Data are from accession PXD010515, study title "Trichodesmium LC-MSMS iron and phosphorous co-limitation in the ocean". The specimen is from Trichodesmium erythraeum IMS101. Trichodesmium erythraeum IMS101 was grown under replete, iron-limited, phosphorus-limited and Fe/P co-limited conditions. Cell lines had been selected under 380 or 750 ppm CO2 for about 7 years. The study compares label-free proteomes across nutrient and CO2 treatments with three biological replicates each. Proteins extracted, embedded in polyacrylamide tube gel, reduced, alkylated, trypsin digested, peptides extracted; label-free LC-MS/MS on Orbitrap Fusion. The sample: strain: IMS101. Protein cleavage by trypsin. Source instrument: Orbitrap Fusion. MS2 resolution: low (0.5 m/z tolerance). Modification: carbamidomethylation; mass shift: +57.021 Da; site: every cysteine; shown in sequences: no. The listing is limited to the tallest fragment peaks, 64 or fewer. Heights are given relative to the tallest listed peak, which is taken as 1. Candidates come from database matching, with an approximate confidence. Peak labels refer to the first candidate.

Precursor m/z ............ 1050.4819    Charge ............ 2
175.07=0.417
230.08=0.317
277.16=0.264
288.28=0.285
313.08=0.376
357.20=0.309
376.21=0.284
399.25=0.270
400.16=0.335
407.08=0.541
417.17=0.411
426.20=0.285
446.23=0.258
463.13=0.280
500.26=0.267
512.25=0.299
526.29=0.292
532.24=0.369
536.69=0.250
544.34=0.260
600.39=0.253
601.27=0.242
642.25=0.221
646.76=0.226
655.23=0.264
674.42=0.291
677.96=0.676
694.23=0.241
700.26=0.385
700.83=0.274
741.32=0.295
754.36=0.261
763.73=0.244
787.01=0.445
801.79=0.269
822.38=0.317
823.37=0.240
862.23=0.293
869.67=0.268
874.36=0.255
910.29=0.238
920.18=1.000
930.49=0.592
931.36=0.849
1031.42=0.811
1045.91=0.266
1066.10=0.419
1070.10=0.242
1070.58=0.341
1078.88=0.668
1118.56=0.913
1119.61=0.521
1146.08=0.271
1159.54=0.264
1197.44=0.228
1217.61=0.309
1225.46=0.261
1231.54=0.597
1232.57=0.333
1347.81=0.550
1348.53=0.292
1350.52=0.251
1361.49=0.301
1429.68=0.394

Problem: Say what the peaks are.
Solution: 175.07 y1; 288.28 y2; 417.17 y3; 532.24 y4; 930.49 y9; 1031.42 y10; 1118.56 y11; 1231.54 y12; 407.08 b4; 754.36 b7; 399.25 y3-H2O; 741.32 y6-H2O; 1119.61 y11 13C; 1232.57 y12 13C

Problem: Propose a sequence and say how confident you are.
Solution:
* YGADTVM[Oxidation]DLSTGGGNLDEIR (99%)

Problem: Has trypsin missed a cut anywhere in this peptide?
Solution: None were missed.